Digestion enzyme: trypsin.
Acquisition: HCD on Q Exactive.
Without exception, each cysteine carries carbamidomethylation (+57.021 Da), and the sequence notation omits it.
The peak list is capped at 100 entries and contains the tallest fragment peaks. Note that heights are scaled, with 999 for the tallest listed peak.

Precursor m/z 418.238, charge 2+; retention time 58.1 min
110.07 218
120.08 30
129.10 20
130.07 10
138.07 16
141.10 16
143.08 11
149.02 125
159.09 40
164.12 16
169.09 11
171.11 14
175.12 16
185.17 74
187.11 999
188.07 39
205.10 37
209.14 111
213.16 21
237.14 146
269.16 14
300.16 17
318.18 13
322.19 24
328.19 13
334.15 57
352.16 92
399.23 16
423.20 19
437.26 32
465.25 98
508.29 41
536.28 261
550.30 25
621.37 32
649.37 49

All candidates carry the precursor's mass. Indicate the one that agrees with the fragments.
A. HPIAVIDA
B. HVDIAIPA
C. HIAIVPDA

Option B.

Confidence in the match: probable
Peak labels:
  110.07 imm(H)
  187.11 y2+
  209.14 a2+
  237.14 b2+
  300.16 internal-DIA
  328.19 internal-VDI
  334.15 b3-H2O+
  352.16 b3+
  399.23 internal-VDIA
  465.25 b4+
  508.29 a5+
  536.28 b5+
  621.37 a6+
  649.37 b6+